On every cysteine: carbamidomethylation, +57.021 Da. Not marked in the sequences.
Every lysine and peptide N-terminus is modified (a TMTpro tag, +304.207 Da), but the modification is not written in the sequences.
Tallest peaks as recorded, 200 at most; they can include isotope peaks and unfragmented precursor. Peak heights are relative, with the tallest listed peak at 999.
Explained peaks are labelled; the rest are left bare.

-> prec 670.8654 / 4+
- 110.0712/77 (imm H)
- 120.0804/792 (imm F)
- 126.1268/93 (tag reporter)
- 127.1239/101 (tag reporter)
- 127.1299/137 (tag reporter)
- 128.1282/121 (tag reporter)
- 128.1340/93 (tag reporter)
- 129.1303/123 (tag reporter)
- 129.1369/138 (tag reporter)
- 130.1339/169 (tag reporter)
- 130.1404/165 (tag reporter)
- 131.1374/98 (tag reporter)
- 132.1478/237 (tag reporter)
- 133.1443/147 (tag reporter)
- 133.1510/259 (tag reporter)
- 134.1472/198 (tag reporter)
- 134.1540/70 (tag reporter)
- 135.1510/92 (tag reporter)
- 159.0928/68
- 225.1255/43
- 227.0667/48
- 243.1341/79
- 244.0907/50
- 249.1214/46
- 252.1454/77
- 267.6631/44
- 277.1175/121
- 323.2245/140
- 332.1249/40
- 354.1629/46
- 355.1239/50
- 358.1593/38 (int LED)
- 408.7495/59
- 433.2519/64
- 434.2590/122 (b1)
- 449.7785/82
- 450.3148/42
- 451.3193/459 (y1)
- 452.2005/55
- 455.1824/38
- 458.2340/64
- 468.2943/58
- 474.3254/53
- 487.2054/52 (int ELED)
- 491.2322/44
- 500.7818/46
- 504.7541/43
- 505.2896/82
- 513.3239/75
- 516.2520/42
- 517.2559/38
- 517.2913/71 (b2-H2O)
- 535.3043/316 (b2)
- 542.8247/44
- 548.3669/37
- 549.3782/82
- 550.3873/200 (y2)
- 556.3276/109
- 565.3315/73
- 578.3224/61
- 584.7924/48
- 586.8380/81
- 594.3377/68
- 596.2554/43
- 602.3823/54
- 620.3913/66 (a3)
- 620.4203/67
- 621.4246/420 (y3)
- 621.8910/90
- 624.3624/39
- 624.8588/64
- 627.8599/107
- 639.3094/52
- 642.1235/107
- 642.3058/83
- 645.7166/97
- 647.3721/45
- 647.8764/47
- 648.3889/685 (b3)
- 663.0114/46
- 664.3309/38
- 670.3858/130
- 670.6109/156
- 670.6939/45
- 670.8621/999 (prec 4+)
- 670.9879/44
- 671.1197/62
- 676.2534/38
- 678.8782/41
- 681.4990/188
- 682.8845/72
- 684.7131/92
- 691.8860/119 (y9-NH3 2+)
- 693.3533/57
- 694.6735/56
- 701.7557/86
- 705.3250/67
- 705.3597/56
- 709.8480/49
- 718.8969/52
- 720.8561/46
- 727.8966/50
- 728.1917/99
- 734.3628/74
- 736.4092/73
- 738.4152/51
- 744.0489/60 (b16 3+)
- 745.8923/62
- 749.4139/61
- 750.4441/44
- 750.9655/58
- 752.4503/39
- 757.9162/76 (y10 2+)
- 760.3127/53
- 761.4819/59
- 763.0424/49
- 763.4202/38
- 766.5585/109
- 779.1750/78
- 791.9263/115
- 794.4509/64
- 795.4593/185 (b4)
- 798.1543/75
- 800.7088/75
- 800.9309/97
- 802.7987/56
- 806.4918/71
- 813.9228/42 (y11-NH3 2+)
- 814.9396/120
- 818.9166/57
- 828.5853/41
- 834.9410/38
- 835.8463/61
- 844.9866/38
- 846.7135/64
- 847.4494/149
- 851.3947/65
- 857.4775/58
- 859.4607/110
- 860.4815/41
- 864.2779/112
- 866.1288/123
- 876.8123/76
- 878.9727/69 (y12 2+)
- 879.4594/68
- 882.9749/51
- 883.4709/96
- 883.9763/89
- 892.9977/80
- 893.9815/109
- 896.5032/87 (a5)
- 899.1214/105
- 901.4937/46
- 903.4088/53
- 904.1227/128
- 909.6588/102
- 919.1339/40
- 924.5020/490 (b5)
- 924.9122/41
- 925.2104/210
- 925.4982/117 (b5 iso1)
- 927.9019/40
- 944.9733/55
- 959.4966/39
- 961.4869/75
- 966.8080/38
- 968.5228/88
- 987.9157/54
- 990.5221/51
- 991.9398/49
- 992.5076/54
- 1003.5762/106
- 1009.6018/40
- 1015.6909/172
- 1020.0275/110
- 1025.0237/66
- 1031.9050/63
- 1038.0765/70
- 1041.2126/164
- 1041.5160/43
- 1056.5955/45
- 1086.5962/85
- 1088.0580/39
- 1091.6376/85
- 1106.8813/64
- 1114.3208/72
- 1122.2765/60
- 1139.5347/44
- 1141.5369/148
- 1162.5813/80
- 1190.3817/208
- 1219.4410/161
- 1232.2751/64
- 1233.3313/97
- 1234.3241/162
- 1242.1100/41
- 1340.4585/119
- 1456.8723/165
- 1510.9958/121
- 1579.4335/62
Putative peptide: ETIFELEDEVEQHRAVK
ID confidence: very high, 99%
PTMs: only the fixed ones | Chemical formula: C106[13C]14H192N26[15N]4O38 | Explained intensity: 40% | Precursor neutral mass: 2679.432 Da | Order not fixed by the main ion series: L6-E7, D8-R14

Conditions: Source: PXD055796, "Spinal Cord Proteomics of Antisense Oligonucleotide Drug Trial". The sample was sourced from Homo sapiens. The sample: run type: fraction series; material: spinal cord tissue; extract: high-pH reversed-phase peptide fraction; fraction: 55. The peptides result from digestion with trypsin. Spectra from Orbitrap Astral, fragmentation method HCD.